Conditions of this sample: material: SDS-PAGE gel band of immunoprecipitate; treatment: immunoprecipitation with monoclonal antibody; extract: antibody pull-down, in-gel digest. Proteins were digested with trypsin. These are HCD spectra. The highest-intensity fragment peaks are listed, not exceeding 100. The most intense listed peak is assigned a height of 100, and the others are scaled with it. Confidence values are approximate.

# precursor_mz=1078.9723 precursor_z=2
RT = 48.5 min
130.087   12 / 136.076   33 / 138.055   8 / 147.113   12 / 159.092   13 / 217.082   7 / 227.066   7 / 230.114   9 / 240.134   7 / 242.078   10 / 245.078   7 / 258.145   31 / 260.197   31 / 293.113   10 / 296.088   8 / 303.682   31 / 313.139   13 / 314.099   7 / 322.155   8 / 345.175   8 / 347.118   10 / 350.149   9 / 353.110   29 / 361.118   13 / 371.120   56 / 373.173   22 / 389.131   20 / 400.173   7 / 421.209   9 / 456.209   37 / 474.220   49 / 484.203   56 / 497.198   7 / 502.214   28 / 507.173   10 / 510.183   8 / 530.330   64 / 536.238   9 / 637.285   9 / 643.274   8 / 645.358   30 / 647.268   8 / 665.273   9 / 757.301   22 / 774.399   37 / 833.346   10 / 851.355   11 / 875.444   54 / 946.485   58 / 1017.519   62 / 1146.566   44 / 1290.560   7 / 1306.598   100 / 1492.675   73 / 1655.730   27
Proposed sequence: EDSGLYWC(+57.02)EAATEDGNVLK
ID confidence: 99%
Chemical formula: C92H137N23O35S
Calculated mass: 2155.9368 Da
Precursor error: -3.1 ppm
Matched intensity: 82%
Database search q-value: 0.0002
Observed mass: 2155.930 Da
Residues the ladder does not order: E1-D2, S3-G4, G15-V17
Annotation: 147.113 y1 | 260.197 y2 | 530.330 y5 | 645.358 y6 | 774.399 y7 | 875.444 y8 | 946.485 y9 | 1017.519 y10 | 1146.566 y11 | 1306.598 y12 | 1492.675 y13 | 1655.730 y14 | 245.078 b2 | 389.131 b4 | 502.214 b5 | 665.273 b6 | 851.355 b7 | 130.087 y1-NH3 | 227.066 b2-H2O | 314.099 b3-H2O | 371.120 b4-H2O | 484.203 b5-H2O | 647.268 b6-H2O | 833.346 b7-H2O | 217.082 a2 | 474.220 a5 | 637.285 a6 | 240.134 internal SGL-H2O | 258.145 internal SGL | 322.155 internal YW-CO | 347.118 internal WC(+57.02) | 350.149 internal YW | 361.118 internal C(+57.02)EA | 373.173 internal DSGL | 421.209 internal SGLY | 510.183 internal YWC(+57.02) | 136.076 immonium Y | 159.092 immonium W